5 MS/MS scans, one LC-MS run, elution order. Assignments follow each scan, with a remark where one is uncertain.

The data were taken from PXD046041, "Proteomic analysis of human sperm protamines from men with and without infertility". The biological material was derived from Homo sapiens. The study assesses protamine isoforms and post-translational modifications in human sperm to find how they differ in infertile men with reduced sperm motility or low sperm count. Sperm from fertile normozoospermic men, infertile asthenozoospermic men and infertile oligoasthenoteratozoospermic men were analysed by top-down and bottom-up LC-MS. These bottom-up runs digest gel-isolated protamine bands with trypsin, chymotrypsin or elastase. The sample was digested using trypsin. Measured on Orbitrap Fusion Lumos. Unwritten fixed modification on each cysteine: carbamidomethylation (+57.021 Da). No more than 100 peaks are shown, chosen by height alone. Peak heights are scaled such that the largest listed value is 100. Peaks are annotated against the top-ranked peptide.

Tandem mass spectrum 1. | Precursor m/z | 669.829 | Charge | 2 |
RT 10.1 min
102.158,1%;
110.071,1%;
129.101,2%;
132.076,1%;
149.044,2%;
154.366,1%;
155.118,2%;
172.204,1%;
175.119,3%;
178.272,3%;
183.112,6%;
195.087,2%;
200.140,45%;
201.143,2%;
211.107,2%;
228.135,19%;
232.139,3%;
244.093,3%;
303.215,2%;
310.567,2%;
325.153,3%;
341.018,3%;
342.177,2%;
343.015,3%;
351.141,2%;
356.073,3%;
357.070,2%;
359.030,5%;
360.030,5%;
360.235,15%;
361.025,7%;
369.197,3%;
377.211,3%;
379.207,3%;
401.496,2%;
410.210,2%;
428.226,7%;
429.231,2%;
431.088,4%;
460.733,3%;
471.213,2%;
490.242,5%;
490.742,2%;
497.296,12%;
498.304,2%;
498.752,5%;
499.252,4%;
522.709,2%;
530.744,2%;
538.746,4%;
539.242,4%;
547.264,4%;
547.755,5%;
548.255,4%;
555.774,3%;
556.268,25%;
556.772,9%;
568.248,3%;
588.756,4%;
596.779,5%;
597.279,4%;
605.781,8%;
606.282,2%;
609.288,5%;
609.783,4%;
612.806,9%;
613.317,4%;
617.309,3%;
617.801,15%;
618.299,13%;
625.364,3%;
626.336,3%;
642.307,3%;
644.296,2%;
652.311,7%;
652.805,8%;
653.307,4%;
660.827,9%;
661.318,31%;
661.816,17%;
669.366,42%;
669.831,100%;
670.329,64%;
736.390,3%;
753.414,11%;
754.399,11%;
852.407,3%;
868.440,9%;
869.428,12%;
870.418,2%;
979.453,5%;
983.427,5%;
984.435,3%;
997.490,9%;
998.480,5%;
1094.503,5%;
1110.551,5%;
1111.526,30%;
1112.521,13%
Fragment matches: y2 (303.215) | y3 (360.235) | y4 (497.296) | y6 (753.414) | y6^2 (377.211) | y7 (868.440) | y8 (997.490) | y9 (1111.526) | y9^2 (556.268) | y10^2 (612.806) | b2 (228.135) | b3 (342.177) | b10^2 (596.779) | y1-H2O (129.101) | y6-NH3 (736.390) | y8-H2O^2 (490.242) | y9-NH3 (1094.503) | y9-H2O^2 (547.264) | y9-NH3^2 (547.755) | b2-NH3 (211.107) | b3-NH3 (325.153) | a2 (200.140) | parent-H2O^2 (660.827) | parent-NH3^2 (661.318) | parent^2 (669.831) | int(HG) (195.087) | int(NQ(+0.98)) (244.093) | imm(H) (110.071) | a2 M+1 (201.143) | y8-H2O^2 M+1 (490.742) | y4 M+1 (498.304) | y9-NH3^2 M+1 (548.255) | y9^2 M+1 (556.772) | b10^2 M+1 (597.279) | parent-NH3^2 M+1 (661.816) | parent^2 M+1 (670.329) | y9 M+1 (1112.521)
Peptide call: NLNQ(+0.98)DQQHGRK
Confidence in the match: likely, 80%
Also possible: NLNQDQQ(+0.98)HGRK [unlikely, 15%]; NLNQDQ(+0.98)QHGRK [unlikely, 5%]
Too few site-determining ions to place the modification firmly.
From protein: Semenogelin-1 (SEMG1, P04279) | Position in protein: 272-282

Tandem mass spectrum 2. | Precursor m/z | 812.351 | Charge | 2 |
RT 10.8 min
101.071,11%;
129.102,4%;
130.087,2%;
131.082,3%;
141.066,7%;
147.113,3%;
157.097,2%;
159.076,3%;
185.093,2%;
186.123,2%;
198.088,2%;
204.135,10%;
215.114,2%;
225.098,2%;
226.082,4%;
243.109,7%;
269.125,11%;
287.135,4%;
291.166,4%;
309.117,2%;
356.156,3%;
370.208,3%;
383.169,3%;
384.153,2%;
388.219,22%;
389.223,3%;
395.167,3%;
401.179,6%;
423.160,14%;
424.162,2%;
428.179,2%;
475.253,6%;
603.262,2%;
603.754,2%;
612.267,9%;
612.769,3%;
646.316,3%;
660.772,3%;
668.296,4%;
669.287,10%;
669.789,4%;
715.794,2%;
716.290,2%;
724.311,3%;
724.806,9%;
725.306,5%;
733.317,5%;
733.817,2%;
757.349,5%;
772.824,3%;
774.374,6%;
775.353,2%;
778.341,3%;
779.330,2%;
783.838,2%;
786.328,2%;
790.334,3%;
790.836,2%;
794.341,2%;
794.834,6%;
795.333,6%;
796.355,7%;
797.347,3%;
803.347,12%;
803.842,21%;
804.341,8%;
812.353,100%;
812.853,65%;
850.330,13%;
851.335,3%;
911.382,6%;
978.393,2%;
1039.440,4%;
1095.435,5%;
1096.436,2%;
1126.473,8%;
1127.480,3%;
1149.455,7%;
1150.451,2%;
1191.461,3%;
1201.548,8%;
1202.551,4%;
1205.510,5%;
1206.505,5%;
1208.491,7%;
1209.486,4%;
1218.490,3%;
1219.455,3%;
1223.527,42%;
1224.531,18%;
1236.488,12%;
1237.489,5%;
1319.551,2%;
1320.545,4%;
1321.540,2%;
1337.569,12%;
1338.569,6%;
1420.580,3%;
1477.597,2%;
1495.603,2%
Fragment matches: y1 (147.113) | y2 (204.135) | y3 (291.166) | y4 (388.219) | y5 (475.253) | y7 (646.316) | y8 (774.374) | y9 (911.382) | y10 (1039.440) | y11 (1126.473) | y12 (1223.527) | y12^2 (612.267) | y13 (1337.569) | y13^2 (669.287) | y14^2 (733.317) | y15^2 (783.838) | b2 (159.076) | b3 (287.135) | b4 (401.179) | b8 (850.330) | b9 (978.393) | b11 (1149.455) | b12 (1236.488) | b14 (1420.580) | b15 (1477.597) | y1-H2O (129.102) | y1-NH3 (130.087) | y2-H2O (186.123) | y4-H2O (370.208) | y8-NH3 (757.349) | y12-H2O (1205.510) | y12-NH3 (1206.505) | y12-H2O^2 (603.262) | y12-NH3^2 (603.754) | y13-H2O (1319.551) | y13-NH3 (1320.545) | y13-NH3^2 (660.772) | y14-H2O^2 (724.311) | y14-NH3^2 (724.806) | b2-H2O (141.066) | b3-H2O (269.125) | b4-H2O (383.169) | b4-NH3 (384.153) | b12-NH3 (1219.455) | a2 (131.082) | a12 (1208.491) | parent-H2O^2 (803.347) | parent-NH3^2 (803.842) | parent^2 (812.353) | int(PS-CO) (157.097) | int(PS) (185.093) | int(QN-CO) (215.114) | int(QN) (243.109) | int(GNSP) (356.156) | imm(Q) (101.071) | y4 M+1 (389.223) | y12^2 M+1 (612.769) | y13^2 M+1 (669.789) | y14-NH3^2 M+1 (725.306) | y14^2 M+1 (733.817) | parent-NH3^2 M+1 (804.341) | parent^2 M+1 (812.853) | b8 M+1 (851.335) | y11 M+1 (1127.480) | b11 M+1 (1150.451) | a12 M+1 (1209.486) | y12 M+1 (1224.531) | b12 M+1 (1237.489) | y13-NH3 M+1 (1321.540) | y13 M+1 (1338.569)
Peptide call: GTQNPSQDQGNSPSGK with a sodium ion in place of a proton (+21.982 Da) (unlocalised)
Confidence in the match: probable, 90%
Also possible: n/a

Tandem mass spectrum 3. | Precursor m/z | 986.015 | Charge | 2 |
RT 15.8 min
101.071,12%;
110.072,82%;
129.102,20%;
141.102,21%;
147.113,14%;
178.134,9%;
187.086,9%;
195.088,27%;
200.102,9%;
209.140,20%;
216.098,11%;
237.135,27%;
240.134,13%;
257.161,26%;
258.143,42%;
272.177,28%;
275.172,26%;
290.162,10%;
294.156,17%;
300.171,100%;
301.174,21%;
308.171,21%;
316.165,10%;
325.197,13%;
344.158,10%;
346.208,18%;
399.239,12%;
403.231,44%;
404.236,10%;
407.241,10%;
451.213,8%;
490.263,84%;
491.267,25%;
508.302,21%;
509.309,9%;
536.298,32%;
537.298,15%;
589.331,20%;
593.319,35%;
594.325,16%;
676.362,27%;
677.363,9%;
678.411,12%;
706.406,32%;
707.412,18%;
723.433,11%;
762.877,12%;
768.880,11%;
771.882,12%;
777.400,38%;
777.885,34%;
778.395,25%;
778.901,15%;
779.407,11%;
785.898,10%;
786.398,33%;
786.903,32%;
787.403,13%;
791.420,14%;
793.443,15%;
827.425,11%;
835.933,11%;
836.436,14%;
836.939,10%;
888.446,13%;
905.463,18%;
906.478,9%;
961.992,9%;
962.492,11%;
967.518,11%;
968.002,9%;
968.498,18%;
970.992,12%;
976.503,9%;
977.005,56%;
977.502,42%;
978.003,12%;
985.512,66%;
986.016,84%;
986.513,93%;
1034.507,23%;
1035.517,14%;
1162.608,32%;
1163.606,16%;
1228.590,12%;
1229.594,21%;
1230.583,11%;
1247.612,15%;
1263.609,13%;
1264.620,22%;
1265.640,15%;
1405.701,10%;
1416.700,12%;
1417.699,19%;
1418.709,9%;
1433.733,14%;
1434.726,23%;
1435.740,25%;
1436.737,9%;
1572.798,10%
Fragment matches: none
Peptide call: unassigned

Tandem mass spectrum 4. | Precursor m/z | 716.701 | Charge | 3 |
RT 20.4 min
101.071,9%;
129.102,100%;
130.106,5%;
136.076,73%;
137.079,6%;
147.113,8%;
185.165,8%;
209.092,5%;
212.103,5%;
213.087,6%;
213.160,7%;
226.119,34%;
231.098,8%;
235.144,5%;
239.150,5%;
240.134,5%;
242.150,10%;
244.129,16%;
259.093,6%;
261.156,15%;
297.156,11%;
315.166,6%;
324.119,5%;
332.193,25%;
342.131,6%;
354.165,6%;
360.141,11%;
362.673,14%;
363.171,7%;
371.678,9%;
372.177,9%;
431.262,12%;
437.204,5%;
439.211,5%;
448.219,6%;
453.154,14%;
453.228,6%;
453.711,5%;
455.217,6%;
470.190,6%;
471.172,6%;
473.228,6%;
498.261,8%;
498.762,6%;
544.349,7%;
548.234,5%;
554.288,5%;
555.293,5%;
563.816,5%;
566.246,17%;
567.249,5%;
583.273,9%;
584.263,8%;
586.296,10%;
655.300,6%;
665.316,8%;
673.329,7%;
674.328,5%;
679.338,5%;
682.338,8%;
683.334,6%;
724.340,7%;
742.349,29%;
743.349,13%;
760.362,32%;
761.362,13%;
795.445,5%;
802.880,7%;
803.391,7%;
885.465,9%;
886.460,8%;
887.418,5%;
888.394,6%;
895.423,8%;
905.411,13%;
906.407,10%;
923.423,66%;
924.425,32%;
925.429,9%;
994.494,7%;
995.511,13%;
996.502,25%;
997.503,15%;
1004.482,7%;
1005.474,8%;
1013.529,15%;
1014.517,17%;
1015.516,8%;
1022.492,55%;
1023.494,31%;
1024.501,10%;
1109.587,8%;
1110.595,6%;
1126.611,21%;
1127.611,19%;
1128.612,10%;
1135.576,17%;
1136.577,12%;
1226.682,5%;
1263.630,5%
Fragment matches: y1 (147.113) | y2 (261.156) | y3 (332.193) | y4 (431.262) | y5 (544.349) | y8 (885.465) | y9 (1013.529) | y10 (1126.611) | y10^2 (563.816) | b6 (586.296) | b7 (673.329) | b8 (760.362) | b9 (923.423) | b10 (1022.492) | b11 (1135.576) | b12 (1263.630) | b15^2 (802.880) | y1-H2O (129.102) | y2-NH3 (244.129) | y3-NH3 (315.166) | y9-H2O (995.511) | y9-NH3 (996.502) | y9-H2O^2 (498.261) | y10-NH3 (1109.587) | y10-NH3^2 (555.293) | b2-H2O (239.150) | b2-NH3 (240.134) | b3-NH3 (297.156) | b8-H2O (742.349) | b8-H2O^2 (371.678) | b9-H2O (905.411) | b9-NH3^2 (453.711) | b10-H2O (1004.482) | b10-NH3 (1005.474) | b13-NH3^2 (665.316) | a9 (895.423) | a10 (994.494) | int(VL-CO) (185.165) | int(QT(-18.01)) (212.103) | int(T(-18.01)E) (213.087) | int(VL) (213.160) | int(EE-CO) (231.098) | int(LQ) (242.150) | int(EE) (259.093) | int(T(-18.01)EE-H2O) (324.119) | int(T(-18.01)EE) (342.131) | int(EEL-H2O) (354.165) | int(EEL) (372.177) | int(SSYV) (437.204) | int(T(-18.01)EEL) (455.217) | int(QT(-18.01)EE) (470.190) | imm(Q) (101.071) | imm(Y) (136.076) | y1-H2O M+1 (130.106) | imm(Y) M+1 (137.079) | y9-H2O^2 M+1 (498.762) | b7 M+1 (674.328) | b8-H2O M+1 (743.349) | b8 M+1 (761.362) | b9-H2O M+1 (906.407) | b9 M+1 (924.425) | b9 M+2 (925.429) | y9-NH3 M+1 (997.503) | b10 M+1 (1023.494) | b10 M+2 (1024.501) | y10-NH3 M+1 (1110.595) | y10 M+1 (1127.611) | y10 M+2 (1128.612) | b11 M+1 (1136.577)
Peptide call: KQGGSQSSYVLQT(-18.01)EELVANK
Confidence in the match: probable, 90%
Also possible: n/a
From protein: Semenogelin-1 (SEMG1, P04279) | Position in protein: 186-205

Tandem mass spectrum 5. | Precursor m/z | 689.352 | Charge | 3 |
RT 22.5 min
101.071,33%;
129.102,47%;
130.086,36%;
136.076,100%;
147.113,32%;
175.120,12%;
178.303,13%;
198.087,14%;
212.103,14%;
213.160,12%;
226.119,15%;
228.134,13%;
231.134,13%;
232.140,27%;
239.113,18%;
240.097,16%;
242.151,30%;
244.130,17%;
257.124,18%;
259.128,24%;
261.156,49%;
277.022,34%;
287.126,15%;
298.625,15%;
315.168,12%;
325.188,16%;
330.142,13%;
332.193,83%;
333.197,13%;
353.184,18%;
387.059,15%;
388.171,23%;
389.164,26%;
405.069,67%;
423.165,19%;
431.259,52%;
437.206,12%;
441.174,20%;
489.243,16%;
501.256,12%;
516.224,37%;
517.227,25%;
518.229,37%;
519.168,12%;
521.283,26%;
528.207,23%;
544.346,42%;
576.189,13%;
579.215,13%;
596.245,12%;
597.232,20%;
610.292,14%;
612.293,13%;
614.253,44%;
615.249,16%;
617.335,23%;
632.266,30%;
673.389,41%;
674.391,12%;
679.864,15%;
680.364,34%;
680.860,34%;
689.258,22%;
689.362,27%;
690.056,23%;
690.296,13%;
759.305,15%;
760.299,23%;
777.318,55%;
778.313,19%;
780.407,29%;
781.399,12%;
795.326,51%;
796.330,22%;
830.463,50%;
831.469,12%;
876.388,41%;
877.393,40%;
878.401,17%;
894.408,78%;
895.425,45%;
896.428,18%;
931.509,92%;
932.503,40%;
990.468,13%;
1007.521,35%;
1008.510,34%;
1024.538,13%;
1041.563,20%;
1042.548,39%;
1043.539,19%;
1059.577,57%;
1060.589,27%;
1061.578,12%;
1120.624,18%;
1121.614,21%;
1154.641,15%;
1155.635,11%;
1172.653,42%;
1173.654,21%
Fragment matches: y1 (147.113) | y2 (261.156) | y7 (830.463) | y8 (931.509) | y9 (1059.577) | y10 (1172.653) | b4 (330.142) | b7 (632.266) | b8 (795.326) | y1-H2O (129.102) | y1-NH3 (130.086) | y2-NH3 (244.130) | y9-H2O (1041.563) | y9-NH3 (1042.548) | y9-H2O^2 (521.283) | y10-H2O (1154.641) | b5-NH3 (441.174) | b6-NH3 (528.207) | b7-H2O (614.253) | b8-H2O (777.318) | b9-H2O (876.388) | a1 (101.071) | int(VL) (213.160) | int(LQ) (242.151) | int(SSYV) (437.206) | imm(Y) (136.076) | b8 M+1 (796.330) | y7 M+1 (831.469) | b9-H2O M+1 (877.393) | b9-H2O M+2 (878.401) | y9 M+1 (1060.589) | y10-H2O M+1 (1155.635) | y10 M+1 (1173.654)
Peptide call: QGGSQSSYVLQTEELVVNK
Confidence in the match: confident, 99%
Also possible: n/a
From protein: Semenogelin-2 (SEMG2, Q02383) | Position in protein: 187-205